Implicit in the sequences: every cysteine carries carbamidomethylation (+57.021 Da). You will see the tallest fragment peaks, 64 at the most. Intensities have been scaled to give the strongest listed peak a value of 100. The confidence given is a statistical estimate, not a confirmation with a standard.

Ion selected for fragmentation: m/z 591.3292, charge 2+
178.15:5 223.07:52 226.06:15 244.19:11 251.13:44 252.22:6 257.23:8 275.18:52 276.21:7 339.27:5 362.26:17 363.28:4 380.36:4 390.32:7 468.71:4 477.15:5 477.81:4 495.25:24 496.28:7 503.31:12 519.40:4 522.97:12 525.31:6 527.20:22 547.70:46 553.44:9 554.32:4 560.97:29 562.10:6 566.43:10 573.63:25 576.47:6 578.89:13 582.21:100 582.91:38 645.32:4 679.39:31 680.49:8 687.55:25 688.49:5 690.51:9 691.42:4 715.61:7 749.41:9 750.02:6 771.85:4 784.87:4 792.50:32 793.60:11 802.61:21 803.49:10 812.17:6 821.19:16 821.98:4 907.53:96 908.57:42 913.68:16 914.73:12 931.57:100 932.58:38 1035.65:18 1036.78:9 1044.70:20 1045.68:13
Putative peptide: HIEDAILDKK
Confidence in the match: very strong, 99%
Modifications: none
Molecular formula: C52H88N14O17
Theoretical neutral mass: 1180.6452 Da
Mass error: -1.1 ppm
Matched intensity: 65%
Bonds covered: 9 of 9
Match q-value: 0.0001
From protein: Uncharacterized protein (Tb10.70.7650, Q38CI0)
Location: 432-441
Measured neutral mass: 1180.644 Da
Residues whose order the peaks leave open: none
Labelled peaks: 931.57 = y8 | 582.21 = precursor-18^2 | 907.53 = b8 | 275.18 = y2 | 251.13 = b2 | 908.57 = b8 13C | 932.58 = y8 13C | 792.50 = b7 | 679.39 = b6 | 687.55 = y6 | 495.25 = b4 | 802.61 = y7 | 1044.70 = y9 | 1035.65 = b9 | 362.26 = b3-18 | 1045.68 = y9 13C | 522.97 = y9^2 | 503.31 = y4 | 793.60 = b7 13C | 803.49 = y7 13C | 566.43 = b5 | 1036.78 = b9 13C | 257.23 = y2-18 | 680.49 = b6 13C | 496.28 = b4 13C | 390.32 = y3 | 688.49 = y6 13C | 477.15 = b4-18 | 380.36 = b3

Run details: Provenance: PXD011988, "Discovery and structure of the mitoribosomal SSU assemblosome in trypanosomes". The sample originates from Trypanosoma brucei brucei TREU927. Protein cleavage by trypsin. The instrument used was LTQ Orbitrap Elite. Low-resolution MS/MS; allow 0.5 m/z on fragment masses.